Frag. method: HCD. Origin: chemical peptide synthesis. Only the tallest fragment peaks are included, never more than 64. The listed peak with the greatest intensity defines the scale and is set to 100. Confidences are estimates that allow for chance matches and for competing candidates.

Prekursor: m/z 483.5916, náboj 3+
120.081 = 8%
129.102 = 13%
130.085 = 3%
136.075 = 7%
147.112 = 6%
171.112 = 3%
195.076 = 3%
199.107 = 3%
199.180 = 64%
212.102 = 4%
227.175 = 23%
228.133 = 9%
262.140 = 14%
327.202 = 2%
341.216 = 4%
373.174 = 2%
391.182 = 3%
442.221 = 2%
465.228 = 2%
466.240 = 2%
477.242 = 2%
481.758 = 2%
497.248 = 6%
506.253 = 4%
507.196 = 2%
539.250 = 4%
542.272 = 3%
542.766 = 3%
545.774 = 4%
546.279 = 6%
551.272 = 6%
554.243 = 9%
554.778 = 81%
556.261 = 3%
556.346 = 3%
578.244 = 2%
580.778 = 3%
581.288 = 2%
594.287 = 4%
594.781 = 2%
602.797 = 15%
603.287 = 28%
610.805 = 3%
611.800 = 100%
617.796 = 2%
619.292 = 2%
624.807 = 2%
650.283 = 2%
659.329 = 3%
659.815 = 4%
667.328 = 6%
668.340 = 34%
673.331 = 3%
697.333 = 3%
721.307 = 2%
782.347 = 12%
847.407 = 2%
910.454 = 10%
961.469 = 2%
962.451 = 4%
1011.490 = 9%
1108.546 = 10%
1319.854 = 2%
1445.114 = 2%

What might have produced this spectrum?
IINPTKDLYEDK
How sure: firm, 99%

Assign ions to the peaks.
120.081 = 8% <none>
129.102 = 13% <y1-H2O>
130.085 = 3% <y1-NH3>
136.075 = 7% <immonium Y>
147.112 = 6% <y1>
171.112 = 3% <internal PT-CO>
195.076 = 3% <none>
199.107 = 3% <internal PT>
199.180 = 64% <a2>
212.102 = 4% <internal NP>
227.175 = 23% <b2>
228.133 = 9% <internal IN>
262.140 = 14% <y2>
327.202 = 2% <internal PTK>
341.216 = 4% <b3>
373.174 = 2% <y3-H2O>
391.182 = 3% <y3>
442.221 = 2% <none>
465.228 = 2% <none>
466.240 = 2% <none>
477.242 = 2% <none>
481.758 = 2% <none>
497.248 = 6% <y8-H2O++>
506.253 = 4% <y8++>
507.196 = 2% <none>
539.250 = 4% <none>
542.272 = 3% <none>
542.766 = 3% <none>
545.774 = 4% <y9-H2O++>
546.279 = 6% <y9-H2O++ iso1>
551.272 = 6% <none>
554.243 = 9% <y4>
554.778 = 81% <y9++>
556.261 = 3% <none>
556.346 = 3% <none>
578.244 = 2% <none>
580.778 = 3% <none>
581.288 = 2% <none>
594.287 = 4% <none>
594.781 = 2% <none>
602.797 = 15% <y10-H2O++>
603.287 = 28% <y10-NH3++>
610.805 = 3% <none>
611.800 = 100% <y10++>
617.796 = 2% <none>
619.292 = 2% <none>
624.807 = 2% <none>
650.283 = 2% <none>
659.329 = 3% <y11-H2O++>
659.815 = 4% <none>
667.328 = 6% <y5>
668.340 = 34% <y11++>
673.331 = 3% <none>
697.333 = 3% <none>
721.307 = 2% <none>
782.347 = 12% <y6>
847.407 = 2% <none>
910.454 = 10% <y7>
961.469 = 2% <none>
962.451 = 4% <none>
1011.490 = 9% <y8>
1108.546 = 10% <y9>
1319.854 = 2% <none>
1445.114 = 2% <none>

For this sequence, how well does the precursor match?
Expected m/z 483.5926; deviation -2.0 ppm.

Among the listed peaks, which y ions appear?
y1, y2, y3, y4, y5, y6, y7, y8, y9, y10 and y11.

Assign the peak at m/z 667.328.
m/z 667.328 is y5: the last 5 residues (LYEDK), charge 1+.

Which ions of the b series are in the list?
b2 and b3.